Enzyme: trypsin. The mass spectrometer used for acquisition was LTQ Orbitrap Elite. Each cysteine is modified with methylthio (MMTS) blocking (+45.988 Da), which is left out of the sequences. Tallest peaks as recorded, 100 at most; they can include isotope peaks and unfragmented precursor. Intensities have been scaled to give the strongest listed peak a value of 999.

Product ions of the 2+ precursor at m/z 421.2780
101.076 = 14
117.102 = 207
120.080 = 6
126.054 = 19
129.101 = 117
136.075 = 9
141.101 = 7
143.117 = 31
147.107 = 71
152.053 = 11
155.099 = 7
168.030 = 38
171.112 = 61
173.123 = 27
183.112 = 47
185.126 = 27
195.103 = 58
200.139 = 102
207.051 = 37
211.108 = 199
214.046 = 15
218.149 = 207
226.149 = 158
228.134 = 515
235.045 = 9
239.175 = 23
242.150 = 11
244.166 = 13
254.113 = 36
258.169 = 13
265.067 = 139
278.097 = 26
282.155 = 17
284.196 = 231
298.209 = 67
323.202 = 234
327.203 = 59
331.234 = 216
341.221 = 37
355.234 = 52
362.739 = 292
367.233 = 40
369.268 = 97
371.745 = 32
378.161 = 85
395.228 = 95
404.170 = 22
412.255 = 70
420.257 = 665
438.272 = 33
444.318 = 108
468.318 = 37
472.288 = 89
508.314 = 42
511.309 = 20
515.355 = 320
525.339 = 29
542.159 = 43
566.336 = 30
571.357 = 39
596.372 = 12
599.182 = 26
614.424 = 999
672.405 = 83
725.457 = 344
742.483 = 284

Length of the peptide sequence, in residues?
8 amino acid residues.

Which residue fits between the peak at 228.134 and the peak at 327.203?
They sit 99.069 apart, and that matches valine (V) (residue mass 99.068).

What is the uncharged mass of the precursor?
It comes to 840.541 Da, via (m/z − 1.00728) × 2.

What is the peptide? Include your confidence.
1. VQVALIAK	0.99

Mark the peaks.
* 129.101 = y1-H2O
* 143.117 = int VA-CO
* 171.112 = int VA
* 200.139 = a2
* 211.108 = b2-NH3
* 218.149 = y2
* 228.134 = b2
* 284.196 = int VAL
* 327.203 = b3
* 331.234 = y3
* 371.745 = y7 2+
* 412.255 = int QVAL
* 444.318 = y4
* 515.355 = y5
* 614.424 = y6
* 725.457 = y7-NH3
* 742.483 = y7